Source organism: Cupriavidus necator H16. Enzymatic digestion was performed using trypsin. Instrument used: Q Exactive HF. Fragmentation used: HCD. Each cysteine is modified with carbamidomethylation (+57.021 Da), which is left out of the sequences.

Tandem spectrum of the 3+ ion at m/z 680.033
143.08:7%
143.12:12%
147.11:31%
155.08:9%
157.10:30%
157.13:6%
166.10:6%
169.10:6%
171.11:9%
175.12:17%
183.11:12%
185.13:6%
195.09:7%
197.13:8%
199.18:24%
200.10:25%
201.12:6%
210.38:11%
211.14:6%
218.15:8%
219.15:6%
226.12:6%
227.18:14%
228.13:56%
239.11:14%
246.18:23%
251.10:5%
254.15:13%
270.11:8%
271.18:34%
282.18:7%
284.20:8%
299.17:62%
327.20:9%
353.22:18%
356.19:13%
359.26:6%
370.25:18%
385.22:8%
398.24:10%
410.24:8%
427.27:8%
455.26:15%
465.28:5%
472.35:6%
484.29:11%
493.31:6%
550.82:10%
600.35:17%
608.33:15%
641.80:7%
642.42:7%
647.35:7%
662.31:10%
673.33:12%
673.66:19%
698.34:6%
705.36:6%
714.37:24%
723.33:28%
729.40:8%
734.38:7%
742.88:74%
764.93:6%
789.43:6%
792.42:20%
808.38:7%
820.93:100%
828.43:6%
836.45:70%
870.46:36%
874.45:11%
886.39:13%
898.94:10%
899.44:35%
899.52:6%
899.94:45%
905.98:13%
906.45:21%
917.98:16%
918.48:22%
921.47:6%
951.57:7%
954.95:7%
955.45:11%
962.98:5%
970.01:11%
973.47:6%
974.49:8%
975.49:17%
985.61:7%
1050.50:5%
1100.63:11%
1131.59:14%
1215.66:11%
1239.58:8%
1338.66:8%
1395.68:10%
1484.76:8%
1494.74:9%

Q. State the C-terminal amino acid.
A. The residue is lysine (K).

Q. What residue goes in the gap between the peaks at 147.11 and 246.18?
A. A gap of 99.07 fits valine (V), residue mass 99.07.

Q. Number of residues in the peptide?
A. 20 amino acid residues.

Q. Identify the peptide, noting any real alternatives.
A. VGAAVGVGPDN[+0.9840]DERVELLVK
Match confidence: confident

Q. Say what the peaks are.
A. 147.11 y1, 157.10 b2, 200.10 GAA internal, 228.13 b3, 246.18 y2, 254.15 VGP internal, 270.11 GPD internal, 271.18 a4, 299.17 b4, 327.20 AVGV internal, 359.26 y3, 370.25 a5, 385.22 ERV internal, 398.24 b5, 427.27 a6, 455.26 b6, 472.35 y4, 493.31 y8²⁺, 550.82 y9²⁺, 608.33 y10²⁺, 714.37 y12²⁺, 734.38 y13-NH3²⁺, 742.88 y13²⁺, 792.42 y14²⁺, 820.93 y15²⁺, 870.46 y16²⁺, 905.98 y17²⁺, 970.01 y19²⁺, 985.61 y8, 1100.63 y9, 1215.66 y10, 1484.76 y13

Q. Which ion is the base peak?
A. m/z 820.93 represents y15²⁺, namely the last 15 residues (GVGPDNDERVELLVK), charge 2+.

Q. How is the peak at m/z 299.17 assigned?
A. You are looking at b4 at m/z 299.17, which corresponds to the first 4 residues (VGAA), charge 1+.

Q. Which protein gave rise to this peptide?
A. Inosine-5'-monophosphate dehydrogenase (guaB, Q0KA41), residues 218 to 237.

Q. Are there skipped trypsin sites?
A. 1, namely after R14.